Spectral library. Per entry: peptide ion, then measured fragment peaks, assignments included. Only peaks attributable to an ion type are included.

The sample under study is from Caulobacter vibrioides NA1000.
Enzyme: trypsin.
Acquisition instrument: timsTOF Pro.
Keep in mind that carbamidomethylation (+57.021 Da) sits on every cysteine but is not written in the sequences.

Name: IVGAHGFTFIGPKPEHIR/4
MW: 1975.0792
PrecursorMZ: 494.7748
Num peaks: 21
342.1566 4 internal HGF
438.7565 4 y7²⁺
467.2681 19 y8²⁺
478.2801 4 b5
523.8062 11 y9²⁺
536.2943 3 y4-H2O
597.3383 11 y10²⁺
634.3265 9 y5-NH3
647.8602 10 y11²⁺
651.3542 77 y5
749.9158 13 y13²⁺
783.4163 12 b8
809.9388 3 y14-NH3²⁺
876.5057 35 y7
933.5234 18 y8
1046.6097 3 y9
1193.6831 3 y10
1617.8652 18 y14-H2O
1635.8696 64 y14
1763.9259 68 y16
1863.0006 100 y17
Assignment confidence: confident, 99%

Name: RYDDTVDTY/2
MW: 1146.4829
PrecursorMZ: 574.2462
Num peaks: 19
231.0616 3 internal DD
283.1305 14 y2
366.6632 6 b6-H2O²⁺
380.1430 15 y3-H2O
398.1518 4 y3
435.1966 8 b3
479.2086 3 y4-H2O
483.7075 18 b8²⁺
533.1965 4 b4-NH3
550.2274 41 b4
565.2349 11 precursor-H2O²⁺
633.2624 21 b5-H2O
651.2702 56 b5
750.3405 90 b6
847.3602 3 b7-H2O
865.3678 100 b7
938.4204 2 a8
948.4061 31 b8-H2O
966.4166 56 b8
Assignment confidence: confident, 99%